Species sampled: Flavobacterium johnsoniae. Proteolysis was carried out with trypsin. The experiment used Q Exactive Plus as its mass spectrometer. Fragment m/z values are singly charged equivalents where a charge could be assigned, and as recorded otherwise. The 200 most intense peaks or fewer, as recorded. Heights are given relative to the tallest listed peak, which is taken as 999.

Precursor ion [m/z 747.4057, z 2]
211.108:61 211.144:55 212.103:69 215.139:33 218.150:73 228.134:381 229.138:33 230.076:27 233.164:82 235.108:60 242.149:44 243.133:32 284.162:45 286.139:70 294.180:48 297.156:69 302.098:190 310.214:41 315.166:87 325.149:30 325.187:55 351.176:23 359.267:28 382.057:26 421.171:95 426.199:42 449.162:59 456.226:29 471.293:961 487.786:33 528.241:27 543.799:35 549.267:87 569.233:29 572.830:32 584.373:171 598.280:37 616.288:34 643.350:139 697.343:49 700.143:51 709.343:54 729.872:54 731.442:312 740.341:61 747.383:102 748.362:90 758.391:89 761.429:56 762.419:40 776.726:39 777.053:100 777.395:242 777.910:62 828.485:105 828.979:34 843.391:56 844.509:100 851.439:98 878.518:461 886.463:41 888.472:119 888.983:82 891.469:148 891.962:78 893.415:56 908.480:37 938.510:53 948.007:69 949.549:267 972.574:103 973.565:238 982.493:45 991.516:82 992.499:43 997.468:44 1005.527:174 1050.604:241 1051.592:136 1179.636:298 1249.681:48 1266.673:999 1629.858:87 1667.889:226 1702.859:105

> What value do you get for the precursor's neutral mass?
Subtract 1.00728 from the m/z and multiply the result by 2: 1492.797 Da.

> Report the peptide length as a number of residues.
A total of 13 residues.

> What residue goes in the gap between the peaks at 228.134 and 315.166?
Delta = 87.032; match: serine (S) (residue mass 87.032).

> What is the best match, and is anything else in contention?
#1 NLSETAFFLPNLK [secure]

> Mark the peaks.
y11	1266.673
y4	471.293
y7	878.518
b2	228.134
y6	731.442
y10	1179.636
y8	949.549
y9	1050.604
y5	584.373
b3	315.166
b3-H2O	297.156
PN internal	212.103
b2-NH3	211.108
b8-NH3	893.415
LP internal	211.144
LPN internal	325.187
b4-H2O	426.199
b6-H2O	598.280
b6	616.288
b2+i	229.138